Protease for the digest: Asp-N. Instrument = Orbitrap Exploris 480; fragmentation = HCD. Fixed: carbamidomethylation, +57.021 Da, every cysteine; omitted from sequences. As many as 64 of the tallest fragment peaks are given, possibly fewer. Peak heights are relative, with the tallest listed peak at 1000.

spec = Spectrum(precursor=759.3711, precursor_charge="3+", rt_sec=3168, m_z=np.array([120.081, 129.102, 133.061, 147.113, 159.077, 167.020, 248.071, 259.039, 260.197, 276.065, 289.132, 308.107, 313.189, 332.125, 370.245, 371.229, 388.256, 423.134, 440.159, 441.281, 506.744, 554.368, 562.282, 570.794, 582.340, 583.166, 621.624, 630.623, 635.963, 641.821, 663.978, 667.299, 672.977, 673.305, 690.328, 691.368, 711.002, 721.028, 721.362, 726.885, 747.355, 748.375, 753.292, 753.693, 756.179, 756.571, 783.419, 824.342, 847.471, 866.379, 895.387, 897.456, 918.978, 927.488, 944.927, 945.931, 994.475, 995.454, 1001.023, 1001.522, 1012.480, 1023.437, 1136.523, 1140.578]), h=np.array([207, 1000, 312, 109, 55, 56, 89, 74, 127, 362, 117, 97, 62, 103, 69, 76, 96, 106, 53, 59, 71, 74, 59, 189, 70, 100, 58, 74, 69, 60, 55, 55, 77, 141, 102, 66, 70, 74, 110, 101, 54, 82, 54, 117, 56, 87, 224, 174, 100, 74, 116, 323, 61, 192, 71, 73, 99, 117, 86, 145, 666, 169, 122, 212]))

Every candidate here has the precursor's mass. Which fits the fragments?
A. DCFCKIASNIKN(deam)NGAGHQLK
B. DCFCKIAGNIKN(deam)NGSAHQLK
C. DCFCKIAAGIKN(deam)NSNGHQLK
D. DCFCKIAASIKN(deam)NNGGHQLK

Option: C; peptide: DCFCKIAAGIKN(deam)NSNGHQLK. For the b and y ions, the match counts are 16 for A, 15 for B, 25 for C and 16 for D.

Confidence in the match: good, 90%
Fragment assignments: y1-H2O (129.102) | y9 (1012.480) | b2 (276.065) | y8 (897.456) | y7 (783.419) | y10 (1140.578) | imm(F) (120.081) | y17++ (927.488) | y10++ (570.794) | b6 (824.342) | b9 (1023.437) | y18++ isotope (1001.522) | y2 (260.197) | b10 (1136.523) | precursor-NH3+++ (753.693) | y9-NH3 (995.454) | int(CK) (289.132) | b7 (895.387) | y19+++ isotope (721.362) | y1 (147.113) | b3 (423.134) | b12++ (690.328) | y14++ (726.885) | y16++ (847.471) | b4 (583.166) | y9-H2O (994.475) | int(CF) (308.107) | y3 (388.256) | a2 (248.071) | y18++ (1001.023) | y3-NH3 (371.229) | y19+++ (721.028) | y9++ (506.744) | b17++ (944.927) | y5 (582.340) | y3-H2O (370.245) | y13++ (691.368) | int(IAAG) (313.189) | y17-NH3++ (918.978) | y10-NH3++ (562.282) | b13++ (747.355)